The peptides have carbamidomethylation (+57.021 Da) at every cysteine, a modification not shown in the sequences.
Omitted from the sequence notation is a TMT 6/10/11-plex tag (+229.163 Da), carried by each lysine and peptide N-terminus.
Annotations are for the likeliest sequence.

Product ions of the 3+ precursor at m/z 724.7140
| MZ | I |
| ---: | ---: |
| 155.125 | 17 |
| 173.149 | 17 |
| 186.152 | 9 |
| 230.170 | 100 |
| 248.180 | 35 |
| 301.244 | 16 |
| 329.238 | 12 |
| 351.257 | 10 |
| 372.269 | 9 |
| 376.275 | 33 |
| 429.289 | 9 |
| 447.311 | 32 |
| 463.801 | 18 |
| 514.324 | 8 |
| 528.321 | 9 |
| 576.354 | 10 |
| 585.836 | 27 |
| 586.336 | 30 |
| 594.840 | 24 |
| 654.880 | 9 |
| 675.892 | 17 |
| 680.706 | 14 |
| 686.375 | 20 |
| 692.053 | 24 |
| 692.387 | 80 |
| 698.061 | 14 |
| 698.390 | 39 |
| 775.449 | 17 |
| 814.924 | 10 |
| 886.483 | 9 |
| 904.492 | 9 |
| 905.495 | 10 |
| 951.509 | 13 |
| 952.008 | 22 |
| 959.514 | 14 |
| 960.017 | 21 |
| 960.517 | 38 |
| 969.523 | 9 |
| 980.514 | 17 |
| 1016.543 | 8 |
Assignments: 230.170: tag ion, 372.269: b2++, 376.275: y1, 429.289: b3++, 447.311: y2, 463.801: b4-H3PO4++, 528.321: b5-H3PO4++, 576.354: y3, 585.836: b6-H3PO4++, 586.336: b6-H3PO4++ isotope, 692.053: parent-H3PO4+++, 775.449: y5, 886.483: y6-H2O, 904.492: y6, 905.495: y6 isotope
Suggested sequence: KRNS(+79.97)EDEAQEAK
Certainty: 0.99
PTMs: phosphorylation on S4
Formula: C79[13C]12H154N22[15N]3O33P
Error: +0.4 ppm
Share of listed intensity explained: 41%
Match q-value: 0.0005
Protein's organism: Homo sapiens
Precursor neutral mass: 2171.120 Da
Order taken from the database: K1-R2, S4-D6, A8-Q9

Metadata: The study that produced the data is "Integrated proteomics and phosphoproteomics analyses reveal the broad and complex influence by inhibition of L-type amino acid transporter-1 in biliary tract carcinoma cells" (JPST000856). The origin of the sample is Homo sapiens. Conditions of this sample: strain: HuCCT1; material: biliary tract cancer cells; extract: IMAC phosphopeptide enrichment. Protease: trypsin. These spectra were measured on Q Exactive.